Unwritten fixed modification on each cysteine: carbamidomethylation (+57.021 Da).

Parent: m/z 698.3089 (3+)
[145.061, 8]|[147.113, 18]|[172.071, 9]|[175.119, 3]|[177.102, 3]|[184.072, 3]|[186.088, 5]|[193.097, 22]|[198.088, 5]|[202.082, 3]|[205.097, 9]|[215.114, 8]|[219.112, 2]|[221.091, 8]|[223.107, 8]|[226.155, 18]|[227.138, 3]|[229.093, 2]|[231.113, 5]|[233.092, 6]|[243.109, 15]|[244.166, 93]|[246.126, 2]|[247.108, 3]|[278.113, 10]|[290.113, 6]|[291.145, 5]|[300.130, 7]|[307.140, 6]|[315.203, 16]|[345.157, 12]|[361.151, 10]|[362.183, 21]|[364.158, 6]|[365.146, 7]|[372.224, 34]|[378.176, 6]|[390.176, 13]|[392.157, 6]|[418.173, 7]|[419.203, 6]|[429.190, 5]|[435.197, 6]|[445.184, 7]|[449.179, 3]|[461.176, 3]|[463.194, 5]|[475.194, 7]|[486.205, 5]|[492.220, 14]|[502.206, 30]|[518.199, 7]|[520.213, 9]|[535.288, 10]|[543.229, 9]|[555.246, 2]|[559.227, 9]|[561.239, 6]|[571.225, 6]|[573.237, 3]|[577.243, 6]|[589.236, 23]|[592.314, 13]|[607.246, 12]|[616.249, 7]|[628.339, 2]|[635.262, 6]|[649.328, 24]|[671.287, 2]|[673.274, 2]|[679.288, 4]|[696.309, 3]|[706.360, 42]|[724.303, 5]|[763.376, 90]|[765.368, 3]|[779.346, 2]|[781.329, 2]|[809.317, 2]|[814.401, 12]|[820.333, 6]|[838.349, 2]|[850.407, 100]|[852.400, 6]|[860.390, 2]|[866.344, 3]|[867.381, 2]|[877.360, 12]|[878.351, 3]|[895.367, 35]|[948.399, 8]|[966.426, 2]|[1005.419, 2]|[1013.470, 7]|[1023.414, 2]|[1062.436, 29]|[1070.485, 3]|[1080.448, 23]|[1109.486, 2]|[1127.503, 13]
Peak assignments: 147.113 y1, 244.166 y2, 315.203 y3, 372.224 y4, 535.288 y5, 592.314 y6, 649.328 y7, 706.360 y8, 763.376 y9, 850.407 y10, 1013.470 y11, 1070.485 y12, 1127.503 y13, 186.088 b3, 243.109 b4, 390.176 b5, 561.239 b8, 724.303 b9, 781.329 b10, 838.349 b11, 895.367 b12, 1023.414 b14, 1080.448 b15, 226.155 y2-H2O, 227.138 y2-NH3, 1109.486 y13-H2O, 555.246 y13-H2O++, 429.190 b6-H2O, 486.205 b7-H2O, 543.229 b8-H2O, 820.333 b11-H2O, 877.360 b12-H2O, 948.399 b13-H2O, 1005.419 b14-H2O, 1062.436 b15-H2O, 215.114 a4, 362.183 a5, 696.309 a9, 145.061 int. SG, 172.071 int. GGG, 177.102 int. GF-CO, 184.072 int. SGG-H2O, 193.097 int. GY-CO, 202.082 int. SGG, 205.097 int. GF, 221.091 int. GY, 229.093 int. GGGG, 278.113 int. GGY, 365.146 int. GGYS
Candidate: AGGGFGGGYGGGAGGYSGGGGYGAPK, probability 99%
Modifications: none
Molecular formula: C91H125N27O31
Error: +0.7 ppm
Share of listed intensity explained: 71%
Bonds covered: 21 of 25
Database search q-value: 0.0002
Neutral mass: 2091.905 Da
Residues whose order the peaks leave open: A1-G3

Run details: Source organism: Verticillium dahliae JR2. Mycelium grown 5 days in potato dextrose medium; protein extraction, GFP-Trap agarose pull-down, chloroform-methanol extraction, trypsin digest with RapiGest, StageTip cleanup; nanoLC-MS/MS on Q Exactive HF (HCD), MaxQuant/Perseus label-free analysis. Conditions of this sample: strain: JR2; material: mycelium; medium: potato dextrose medium; time: 5 days growth; extract: GFP-Trap pull-down eluate. Digestion: trypsin. Instrument for these spectra: Q Exactive HF. Fragment m/z values are singly charged equivalents where a charge could be assigned, and as recorded otherwise.